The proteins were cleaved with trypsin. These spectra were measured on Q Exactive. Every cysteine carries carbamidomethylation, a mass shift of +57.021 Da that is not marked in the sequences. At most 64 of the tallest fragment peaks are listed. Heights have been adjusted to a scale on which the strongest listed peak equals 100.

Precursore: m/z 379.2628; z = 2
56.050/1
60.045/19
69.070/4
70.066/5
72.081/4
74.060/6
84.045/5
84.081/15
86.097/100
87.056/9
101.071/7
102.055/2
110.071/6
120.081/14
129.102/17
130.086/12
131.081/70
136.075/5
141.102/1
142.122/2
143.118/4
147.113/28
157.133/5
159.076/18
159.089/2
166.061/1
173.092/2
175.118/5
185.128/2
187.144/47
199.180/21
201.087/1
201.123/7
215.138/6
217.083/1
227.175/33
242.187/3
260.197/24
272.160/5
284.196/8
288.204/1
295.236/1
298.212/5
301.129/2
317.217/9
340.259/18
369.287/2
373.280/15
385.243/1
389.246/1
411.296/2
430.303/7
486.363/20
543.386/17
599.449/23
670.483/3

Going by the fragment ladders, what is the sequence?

The neutral mass of the precursor (m/z 379.2628, 2+) is 756.511 Da.

y series, C-terminal residue first, counted from water plus a proton (19.018):
y1 147.113: +128.095 = K
y2 260.197: +113.084 = L/I
y3 373.280: +113.083 = L/I
y4 486.363: +113.083 = L/I
y5 599.449: +113.086 = L/I
y6 670.483: +71.034 = A
Remaining mass between the last y ion and MH+: 87.04 = S

b ions: N-terminus first, starting mass one proton (1.007):
b2 159.076: +158.069 = a gap that fits A + S, or G + T (order open)
b3 272.160: +113.084 = L/I
b4 385.243: +113.083 = L/I
From: last b ion; to: whole peptide (MH+ - H2O); difference: 354.26 = a gap (residues unknown)

SALLLIK is the matched peptide, and its calculated mass is 756.511 Da. The masses do not tell L from I, so that choice is not read from the ladders.

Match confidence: 0.98
Matched peaks: a1 at 60.045, imm. K-NH3 at 84.081, imm. L/I at 86.097, y1-H2O at 129.102, y1-NH3 at 130.086, a2 at 131.081, y1 at 147.113, internal-AL-CO at 157.133, b2 at 159.076, internal-AL at 185.128, internal-LL-CO at 199.180, internal-LL at 227.175, y2-H2O at 242.187, y2 at 260.197, b3 at 272.160, internal-ALL at 298.212, internal-LLL at 340.259, y3 at 373.280, b4 at 385.243, internal-ALLL at 411.296, y4 at 486.363, y5 at 599.449, y6 at 670.483